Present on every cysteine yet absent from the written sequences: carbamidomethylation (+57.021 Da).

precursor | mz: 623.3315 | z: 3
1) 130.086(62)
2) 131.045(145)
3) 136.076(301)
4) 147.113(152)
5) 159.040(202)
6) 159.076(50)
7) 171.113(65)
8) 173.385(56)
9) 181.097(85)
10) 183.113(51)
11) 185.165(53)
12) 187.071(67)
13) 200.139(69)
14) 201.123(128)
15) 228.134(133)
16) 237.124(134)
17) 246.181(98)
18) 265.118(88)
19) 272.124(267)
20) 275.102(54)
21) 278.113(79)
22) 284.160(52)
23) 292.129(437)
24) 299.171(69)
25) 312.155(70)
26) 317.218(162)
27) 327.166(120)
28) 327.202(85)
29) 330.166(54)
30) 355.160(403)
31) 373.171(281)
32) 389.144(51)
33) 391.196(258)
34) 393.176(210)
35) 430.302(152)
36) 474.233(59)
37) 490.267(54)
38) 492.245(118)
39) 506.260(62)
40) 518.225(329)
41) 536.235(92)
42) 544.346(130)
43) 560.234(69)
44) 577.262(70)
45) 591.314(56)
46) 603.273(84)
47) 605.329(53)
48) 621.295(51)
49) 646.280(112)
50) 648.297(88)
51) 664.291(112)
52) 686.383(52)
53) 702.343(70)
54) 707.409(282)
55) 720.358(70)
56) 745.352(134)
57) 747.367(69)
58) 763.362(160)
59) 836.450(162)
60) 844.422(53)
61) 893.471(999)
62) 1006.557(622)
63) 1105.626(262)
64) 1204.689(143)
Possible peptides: {"[Carbamyl]-DLTYQVVLGEYNLAVK": "85%"}
Elemental formula: C85H134N20O27 | Theoretical neutral mass: 1866.9727 Da | Precursor mass error: -0.0 ppm | Cleavages seen: 15 of 15
Labelled peaks:
1) 130.086(62) "y1-NH3"
2) 131.045(145) "a1"
3) 136.076(301) "imm. Y"
4) 147.113(152) "y1"
5) 159.040(202) "b1"
6) 159.076(50) "internal GE-CO"
7) 171.113(65) "internal LG"
8) 173.385(56) "n/a"
9) 181.097(85) "n/a"
10) 183.113(51) "n/a"
11) 185.165(53) "n/a"
12) 187.071(67) "internal GE"
13) 200.139(69) "internal QV-CO"
14) 201.123(128) "n/a"
15) 228.134(133) "internal QV"
16) 237.124(134) "internal TY-CO"
17) 246.181(98) "y2"
18) 265.118(88) "internal TY"
19) 272.124(267) "b2"
20) 275.102(54) "n/a"
21) 278.113(79) "internal YN"
22) 284.160(52) "n/a"
23) 292.129(437) "internal YQ"
24) 299.171(69) "internal NLA"
25) 312.155(70) "n/a"
26) 317.218(162) "y3"
27) 327.166(120) "n/a"
28) 327.202(85) "internal QVV"
29) 330.166(54) "n/a"
30) 355.160(403) "b3-H2O"
31) 373.171(281) "b3"
32) 389.144(51) "n/a"
33) 391.196(258) "internal YQV"
34) 393.176(210) "internal TYQ"
35) 430.302(152) "y4"
36) 474.233(59) "n/a"
37) 490.267(54) "internal YQVV"
38) 492.245(118) "internal TYQV"
39) 506.260(62) "internal LTYQ"
40) 518.225(329) "b4-H2O"
41) 536.235(92) "b4"
42) 544.346(130) "y5"
43) 560.234(69) "n/a"
44) 577.262(70) "n/a"
45) 591.314(56) "n/a"
46) 603.273(84) "n/a"
47) 605.329(53) "n/a"
48) 621.295(51) "n/a"
49) 646.280(112) "b5-H2O"
50) 648.297(88) "n/a"
51) 664.291(112) "b5"
52) 686.383(52) "n/a"
53) 702.343(70) "n/a"
54) 707.409(282) "y6"
55) 720.358(70) "n/a"
56) 745.352(134) "b6-H2O"
57) 747.367(69) "n/a"
58) 763.362(160) "b6"
59) 836.450(162) "y7"
60) 844.422(53) "b7-H2O"
61) 893.471(999) "y8"
62) 1006.557(622) "y9"
63) 1105.626(262) "y10"
64) 1204.689(143) "y11"

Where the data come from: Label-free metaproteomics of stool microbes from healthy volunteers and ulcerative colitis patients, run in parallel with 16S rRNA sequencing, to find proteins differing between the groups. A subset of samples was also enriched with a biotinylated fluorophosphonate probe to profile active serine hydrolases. The sample: organism: human gut microbiota; material: fecal microbes (stool). The peptides result from digestion with trypsin. Instrument: Orbitrap Fusion, HCD.